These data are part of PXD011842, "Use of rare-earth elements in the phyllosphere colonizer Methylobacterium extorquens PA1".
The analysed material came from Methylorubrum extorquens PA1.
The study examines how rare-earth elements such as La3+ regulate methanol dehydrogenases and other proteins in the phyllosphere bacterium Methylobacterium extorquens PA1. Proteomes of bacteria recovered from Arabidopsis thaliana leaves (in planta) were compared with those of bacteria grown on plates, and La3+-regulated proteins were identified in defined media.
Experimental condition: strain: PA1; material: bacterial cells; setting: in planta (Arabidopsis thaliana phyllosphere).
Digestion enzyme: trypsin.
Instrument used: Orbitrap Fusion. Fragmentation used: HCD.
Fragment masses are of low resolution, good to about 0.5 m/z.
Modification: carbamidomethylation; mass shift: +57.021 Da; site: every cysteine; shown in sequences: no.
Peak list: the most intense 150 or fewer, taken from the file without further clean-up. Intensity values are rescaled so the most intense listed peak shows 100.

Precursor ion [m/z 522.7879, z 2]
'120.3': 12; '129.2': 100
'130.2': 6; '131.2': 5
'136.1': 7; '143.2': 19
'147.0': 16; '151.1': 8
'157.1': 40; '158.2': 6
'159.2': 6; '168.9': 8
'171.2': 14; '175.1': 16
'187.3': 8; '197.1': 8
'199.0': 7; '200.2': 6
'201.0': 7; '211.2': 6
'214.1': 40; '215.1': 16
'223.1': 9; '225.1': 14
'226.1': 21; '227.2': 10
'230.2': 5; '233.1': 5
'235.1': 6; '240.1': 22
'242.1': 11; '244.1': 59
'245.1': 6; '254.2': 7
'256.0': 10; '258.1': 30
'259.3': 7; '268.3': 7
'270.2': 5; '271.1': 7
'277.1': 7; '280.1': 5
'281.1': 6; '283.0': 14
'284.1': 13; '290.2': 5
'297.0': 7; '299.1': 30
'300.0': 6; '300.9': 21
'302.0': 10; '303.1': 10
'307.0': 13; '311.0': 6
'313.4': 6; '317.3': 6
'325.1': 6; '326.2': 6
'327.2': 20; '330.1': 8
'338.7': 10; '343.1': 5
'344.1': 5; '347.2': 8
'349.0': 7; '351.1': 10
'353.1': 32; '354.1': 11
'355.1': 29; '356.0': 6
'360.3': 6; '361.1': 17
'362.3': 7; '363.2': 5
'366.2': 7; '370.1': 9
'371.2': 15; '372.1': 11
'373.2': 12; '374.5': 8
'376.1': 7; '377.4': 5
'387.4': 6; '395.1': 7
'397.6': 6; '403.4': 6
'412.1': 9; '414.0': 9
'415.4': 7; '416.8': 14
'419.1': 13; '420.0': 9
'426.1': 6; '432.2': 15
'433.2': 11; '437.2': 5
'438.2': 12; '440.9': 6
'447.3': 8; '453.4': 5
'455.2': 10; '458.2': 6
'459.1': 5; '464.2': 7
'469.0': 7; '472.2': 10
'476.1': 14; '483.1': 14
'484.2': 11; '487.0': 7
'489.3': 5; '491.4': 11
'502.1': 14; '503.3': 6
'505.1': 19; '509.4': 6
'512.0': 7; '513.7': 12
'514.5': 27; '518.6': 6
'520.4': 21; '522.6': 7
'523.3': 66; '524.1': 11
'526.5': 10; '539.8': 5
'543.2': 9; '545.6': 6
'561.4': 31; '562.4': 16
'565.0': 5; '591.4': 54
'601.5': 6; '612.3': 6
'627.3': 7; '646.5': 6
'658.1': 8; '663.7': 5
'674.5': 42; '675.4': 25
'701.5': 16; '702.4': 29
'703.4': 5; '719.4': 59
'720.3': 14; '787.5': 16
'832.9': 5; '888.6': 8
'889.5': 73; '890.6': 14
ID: (+43.01)-ITLIEAADR, probability 0.85
Monoisotopic mass: 1043.5611 Da; Error: +0.1 ppm; Backbone bonds with an ion: 8 of 8; Measured neutral mass: 1043.561 Da; Stretches of unproven order: none
Interpreted peaks: 175.1 y(1); 290.2 y(2); 361.1 y(3); 432.2 y(4); 561.4 y(5); 674.5 y(6); 787.5 y(7); 888.6 y(8); 157.1 b(1); 258.1 b(2); 371.2 b(3); 240.1 b(2)-H2O; 353.1 b(3)-H2O; 129.2 a(1); 230.2 a(2); 354.1 b(3)-H2O isotope